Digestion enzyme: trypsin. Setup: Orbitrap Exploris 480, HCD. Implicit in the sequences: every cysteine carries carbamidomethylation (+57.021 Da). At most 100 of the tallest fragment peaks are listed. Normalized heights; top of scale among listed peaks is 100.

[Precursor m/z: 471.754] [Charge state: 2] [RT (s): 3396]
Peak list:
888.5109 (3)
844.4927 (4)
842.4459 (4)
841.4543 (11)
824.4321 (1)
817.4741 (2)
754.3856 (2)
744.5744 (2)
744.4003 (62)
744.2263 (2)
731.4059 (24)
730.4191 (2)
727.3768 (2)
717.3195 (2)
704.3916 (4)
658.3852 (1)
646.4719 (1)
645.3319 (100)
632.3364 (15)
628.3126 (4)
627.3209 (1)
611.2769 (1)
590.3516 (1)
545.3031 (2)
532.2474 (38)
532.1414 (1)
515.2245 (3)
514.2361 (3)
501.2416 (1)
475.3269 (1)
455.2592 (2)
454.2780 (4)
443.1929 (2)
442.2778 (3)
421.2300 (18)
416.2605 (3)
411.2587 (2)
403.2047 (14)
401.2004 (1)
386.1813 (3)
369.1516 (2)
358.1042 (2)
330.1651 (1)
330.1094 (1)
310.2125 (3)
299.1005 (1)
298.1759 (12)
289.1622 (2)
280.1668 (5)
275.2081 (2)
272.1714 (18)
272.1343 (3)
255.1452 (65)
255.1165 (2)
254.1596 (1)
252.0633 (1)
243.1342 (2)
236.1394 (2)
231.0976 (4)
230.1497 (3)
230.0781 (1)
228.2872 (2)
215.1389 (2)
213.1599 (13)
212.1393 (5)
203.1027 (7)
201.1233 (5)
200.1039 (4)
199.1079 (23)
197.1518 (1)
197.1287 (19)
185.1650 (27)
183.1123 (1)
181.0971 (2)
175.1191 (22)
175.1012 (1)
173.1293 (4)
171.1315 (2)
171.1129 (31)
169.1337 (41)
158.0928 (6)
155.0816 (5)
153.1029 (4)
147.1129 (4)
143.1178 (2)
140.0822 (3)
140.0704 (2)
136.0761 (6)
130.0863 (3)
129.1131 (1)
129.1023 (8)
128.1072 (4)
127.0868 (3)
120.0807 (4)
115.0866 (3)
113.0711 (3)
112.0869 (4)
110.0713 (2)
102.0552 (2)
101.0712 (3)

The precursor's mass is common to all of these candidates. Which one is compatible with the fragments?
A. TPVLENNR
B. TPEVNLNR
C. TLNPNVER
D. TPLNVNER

A, peptide TPVLENNR. Matching the b and y ions to the spectrum gives 11 for A, 6 for B, 4 for C and 5 for D.

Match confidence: 0.99
Fragment annotation: 645.3319 -> y5+, 744.4003 -> y6+, 169.1337 -> internal-PV-CO, 532.2474 -> y4+, 171.1129 -> a2+, 185.1650 -> internal-VL-CO, 199.1079 -> b2+, 175.1191 -> y1+, 197.1287 -> internal-PV, 421.2300 -> y7++, 403.2047 -> y3+, 213.1599 -> internal-VL, 298.1759 -> b3+, 841.4543 -> y7+, 158.0928 -> y1-NH3+, 280.1668 -> b3-H2O+, 112.0869 -> imm(R-NH3), 386.1813 -> y3-NH3+, 272.1343 -> y2-NH3+, 515.2245 -> y4-NH3+, 310.2125 -> internal-PVL, 514.2361 -> y4-H2O+, 102.0552 -> imm(E), 243.1342 -> internal-LE, 727.3768 -> y6-NH3+, 289.1622 -> y2+, 181.0971 -> b2-H2O+, 215.1389 -> internal-LE-CO, 411.2587 -> b4+, 129.1131 -> imm(R), 627.3209 -> y5-H2O+, 824.4321 -> y7-NH3+